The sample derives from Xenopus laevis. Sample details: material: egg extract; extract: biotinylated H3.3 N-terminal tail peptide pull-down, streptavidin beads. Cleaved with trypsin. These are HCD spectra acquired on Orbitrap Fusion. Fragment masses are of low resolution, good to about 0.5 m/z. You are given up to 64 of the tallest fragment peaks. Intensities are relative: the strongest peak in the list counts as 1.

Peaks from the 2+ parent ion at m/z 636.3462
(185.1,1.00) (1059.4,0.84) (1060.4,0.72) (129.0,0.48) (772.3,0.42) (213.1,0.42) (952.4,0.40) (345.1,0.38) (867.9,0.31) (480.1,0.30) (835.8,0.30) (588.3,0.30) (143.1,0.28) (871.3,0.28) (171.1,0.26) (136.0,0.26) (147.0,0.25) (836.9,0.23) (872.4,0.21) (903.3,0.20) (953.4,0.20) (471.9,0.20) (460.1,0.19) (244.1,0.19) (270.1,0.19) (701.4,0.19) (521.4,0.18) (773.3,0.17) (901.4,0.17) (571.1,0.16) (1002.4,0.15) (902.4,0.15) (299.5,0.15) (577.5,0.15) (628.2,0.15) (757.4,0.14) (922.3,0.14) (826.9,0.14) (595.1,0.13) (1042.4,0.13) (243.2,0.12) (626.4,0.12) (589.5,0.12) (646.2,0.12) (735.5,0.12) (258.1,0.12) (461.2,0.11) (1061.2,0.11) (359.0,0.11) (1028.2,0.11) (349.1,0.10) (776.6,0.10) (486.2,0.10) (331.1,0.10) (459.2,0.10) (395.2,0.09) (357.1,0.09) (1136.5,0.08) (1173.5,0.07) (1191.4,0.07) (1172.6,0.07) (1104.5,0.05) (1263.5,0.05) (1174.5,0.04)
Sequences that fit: {"VLGTEAIQDPTK": 0.99}
Matched intensity: 41%
Bond coverage: 10 of 11
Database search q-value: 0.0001
Matched peaks:
147.0 → y1
345.1 → y3
460.1 → y4
588.3 → y5
701.4 → y6
772.3 → y7
901.4 → y8
1002.4 → y9
1059.4 → y10
1172.6 → y11
213.1 → b2
270.1 → b3
129.0 → y1-H2O
1042.4 → y10-NH3
185.1 → a2
589.5 → y5 isotope
773.3 → y7 isotope